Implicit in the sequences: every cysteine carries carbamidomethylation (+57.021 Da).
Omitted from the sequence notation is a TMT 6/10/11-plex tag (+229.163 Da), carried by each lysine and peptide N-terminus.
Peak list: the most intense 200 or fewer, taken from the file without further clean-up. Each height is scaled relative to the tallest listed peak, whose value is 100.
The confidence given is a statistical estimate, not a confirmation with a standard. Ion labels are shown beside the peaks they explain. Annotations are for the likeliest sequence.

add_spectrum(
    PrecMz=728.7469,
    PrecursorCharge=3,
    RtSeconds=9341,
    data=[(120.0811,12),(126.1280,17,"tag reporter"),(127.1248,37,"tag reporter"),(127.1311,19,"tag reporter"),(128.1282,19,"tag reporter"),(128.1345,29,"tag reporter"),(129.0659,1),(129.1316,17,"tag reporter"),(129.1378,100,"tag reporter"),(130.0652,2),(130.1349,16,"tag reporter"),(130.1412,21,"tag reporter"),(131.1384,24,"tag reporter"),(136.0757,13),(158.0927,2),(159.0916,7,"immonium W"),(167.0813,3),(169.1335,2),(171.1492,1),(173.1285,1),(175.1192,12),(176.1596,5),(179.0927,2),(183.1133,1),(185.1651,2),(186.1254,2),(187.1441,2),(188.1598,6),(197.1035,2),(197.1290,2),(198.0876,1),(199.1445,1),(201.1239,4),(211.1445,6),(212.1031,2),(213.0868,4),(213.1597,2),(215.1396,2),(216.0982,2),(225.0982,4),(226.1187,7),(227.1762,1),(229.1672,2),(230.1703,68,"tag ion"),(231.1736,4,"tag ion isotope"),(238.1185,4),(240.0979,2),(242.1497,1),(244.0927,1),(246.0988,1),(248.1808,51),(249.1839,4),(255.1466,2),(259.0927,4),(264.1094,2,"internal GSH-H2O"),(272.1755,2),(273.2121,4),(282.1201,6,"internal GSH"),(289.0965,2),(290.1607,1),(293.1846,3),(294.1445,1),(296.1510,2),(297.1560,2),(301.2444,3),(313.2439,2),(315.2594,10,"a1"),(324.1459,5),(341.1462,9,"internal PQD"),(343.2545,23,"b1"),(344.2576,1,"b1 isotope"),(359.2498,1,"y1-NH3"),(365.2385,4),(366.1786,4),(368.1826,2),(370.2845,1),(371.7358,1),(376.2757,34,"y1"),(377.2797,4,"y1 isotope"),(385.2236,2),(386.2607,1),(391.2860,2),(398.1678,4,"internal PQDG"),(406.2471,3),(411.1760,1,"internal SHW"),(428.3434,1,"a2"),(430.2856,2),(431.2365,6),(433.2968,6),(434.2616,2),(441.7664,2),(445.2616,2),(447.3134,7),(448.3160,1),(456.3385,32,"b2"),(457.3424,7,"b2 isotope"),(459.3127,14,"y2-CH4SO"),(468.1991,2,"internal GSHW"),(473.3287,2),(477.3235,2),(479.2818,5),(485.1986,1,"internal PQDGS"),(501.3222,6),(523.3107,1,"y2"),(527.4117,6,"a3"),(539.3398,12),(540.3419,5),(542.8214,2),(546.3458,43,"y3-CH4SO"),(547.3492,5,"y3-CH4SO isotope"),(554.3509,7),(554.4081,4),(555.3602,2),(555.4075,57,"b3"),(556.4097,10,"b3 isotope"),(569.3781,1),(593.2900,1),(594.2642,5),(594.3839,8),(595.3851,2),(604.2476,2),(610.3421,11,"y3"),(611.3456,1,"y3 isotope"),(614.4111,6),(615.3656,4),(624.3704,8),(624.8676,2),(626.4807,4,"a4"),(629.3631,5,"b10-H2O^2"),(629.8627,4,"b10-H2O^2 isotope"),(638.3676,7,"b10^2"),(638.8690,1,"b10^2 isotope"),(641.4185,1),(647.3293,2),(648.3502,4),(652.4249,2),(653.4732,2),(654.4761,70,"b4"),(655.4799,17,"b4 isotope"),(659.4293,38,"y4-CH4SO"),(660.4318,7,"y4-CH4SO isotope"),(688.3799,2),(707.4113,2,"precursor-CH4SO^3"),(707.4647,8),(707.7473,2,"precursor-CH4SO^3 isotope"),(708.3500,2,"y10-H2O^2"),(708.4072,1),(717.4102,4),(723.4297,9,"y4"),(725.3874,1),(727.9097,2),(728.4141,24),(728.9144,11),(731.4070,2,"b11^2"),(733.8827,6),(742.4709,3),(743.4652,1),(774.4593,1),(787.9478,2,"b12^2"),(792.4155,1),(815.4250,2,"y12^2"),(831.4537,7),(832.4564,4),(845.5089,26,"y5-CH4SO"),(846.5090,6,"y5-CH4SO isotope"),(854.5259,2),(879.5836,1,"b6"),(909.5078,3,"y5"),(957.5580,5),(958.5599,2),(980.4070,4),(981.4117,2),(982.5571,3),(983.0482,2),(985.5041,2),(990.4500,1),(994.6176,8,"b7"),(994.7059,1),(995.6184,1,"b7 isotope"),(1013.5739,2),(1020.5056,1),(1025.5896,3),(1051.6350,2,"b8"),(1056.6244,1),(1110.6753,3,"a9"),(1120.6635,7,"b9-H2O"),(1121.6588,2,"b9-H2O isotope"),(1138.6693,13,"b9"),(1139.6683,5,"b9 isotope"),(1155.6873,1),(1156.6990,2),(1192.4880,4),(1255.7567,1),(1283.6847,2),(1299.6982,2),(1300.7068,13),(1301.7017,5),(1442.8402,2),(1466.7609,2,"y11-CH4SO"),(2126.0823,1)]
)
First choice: LLVVPQDGSHWLSM[Oxidation]K, high
Modifications: oxidation on M14 | Formula: C94[13C]8H164N22[15N]2O26S | Error: +0.5 ppm | Bonds covered: 13 of 14 | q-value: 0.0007 | Protein match: UDP-glucuronosyltransferase 1A6 (UGT1A6, P19224) | Location: 29-43 | Species: Homo sapiens | Precursor neutral mass: 2183.219 Da | Order not shown by the fragments: P5-Q6

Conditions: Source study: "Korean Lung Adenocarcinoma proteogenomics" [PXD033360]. The sample analysed here came from Homo sapiens. The sample: material: lung tissue; clinical group: never-smoker lung adenocarcinoma without EGFR or ALK alteration; extract: tryptic peptides, high-pH reversed-phase fraction, global proteome; fraction: 2. Digestion of the proteins employed trypsin. The instrument in this experiment was Q Exactive; ions were fragmented by HCD.